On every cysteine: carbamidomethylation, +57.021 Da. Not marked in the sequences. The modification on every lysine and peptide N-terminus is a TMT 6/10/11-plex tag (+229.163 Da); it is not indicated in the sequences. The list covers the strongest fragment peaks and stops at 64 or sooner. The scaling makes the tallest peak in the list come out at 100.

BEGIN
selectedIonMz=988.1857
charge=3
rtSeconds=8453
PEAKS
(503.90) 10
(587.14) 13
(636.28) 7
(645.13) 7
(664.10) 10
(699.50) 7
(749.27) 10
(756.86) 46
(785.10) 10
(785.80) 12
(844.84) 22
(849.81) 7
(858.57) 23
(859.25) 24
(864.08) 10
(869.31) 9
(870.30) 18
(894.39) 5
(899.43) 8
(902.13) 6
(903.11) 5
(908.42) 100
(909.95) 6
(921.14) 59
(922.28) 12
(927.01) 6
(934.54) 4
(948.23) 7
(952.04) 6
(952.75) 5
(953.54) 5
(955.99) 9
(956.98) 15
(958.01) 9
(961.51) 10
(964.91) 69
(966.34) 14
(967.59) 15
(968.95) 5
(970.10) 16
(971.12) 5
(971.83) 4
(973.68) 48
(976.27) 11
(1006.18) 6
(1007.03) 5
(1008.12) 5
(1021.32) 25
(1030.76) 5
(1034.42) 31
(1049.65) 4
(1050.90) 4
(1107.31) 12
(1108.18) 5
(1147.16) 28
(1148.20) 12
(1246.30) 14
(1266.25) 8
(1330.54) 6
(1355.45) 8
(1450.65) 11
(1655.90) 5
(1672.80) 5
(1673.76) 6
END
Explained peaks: 749.27 y6; 864.08 y7 +D; 921.14 y8 +G; 1034.42 y9 +L; 1147.16 y10 +L; 1246.30 y11 +V; 1450.65 y13 +GF; 587.14 b1 +K; 870.30 b4 +PSV; 967.59 b5 +P; 664.10 b8^2 +ETE; 756.86 b10^2 +AD; 785.80 b11^2 +G; 859.25 b12^2 +F; 908.42 b13^2 +V; 964.91 b14^2 +L; 1021.32 b15^2 +L; 1107.31 b17^2 +GD; 1266.25 b20^2 +TTD; 1330.54 b21^2 +E; 849.81 b12-H2O^2; 899.43 b13-H2O^2; 955.99 b14-H2O^2; 922.28 y8 iso1; 1148.20 y10 iso1
First choice: KPSVPETEADGFVLLGDTTDEQR (confidence 99%)
Mods: only the fixed ones
Molecular formula: C123[13C]8H210N30[15N]2O45
Mass error: +0.5 ppm
Bond coverage: 14 of 22
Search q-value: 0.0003
From protein: UBAP1-MVB12-associated (UMA)-domain containing protein 1 (UMAD1, C9J7I0)
Residues: 13-35
Organism: Homo sapiens

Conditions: The sample is from Homo sapiens. Cells and islets lysed, FASP digestion, TMT 11-plex labelling, offline basic pH reversed-phase fractionation into 12 fractions; nanoLC (Accucore C18, 2.5 h gradient) on Orbitrap Fusion with multi-notch SPS-MS3 quantification. Sample conditions: run type: fraction series; material: hiPSC-derived pancreatic endocrine cells and adult pancreatic islets (mixed in TMT pool); extract: basic pH reversed-phase peptide fraction. The proteins were cleaved with trypsin. Peptides were fragmented with CID and the spectra were recorded on Orbitrap Fusion. Low-resolution MS/MS; allow 0.5 m/z on fragment masses.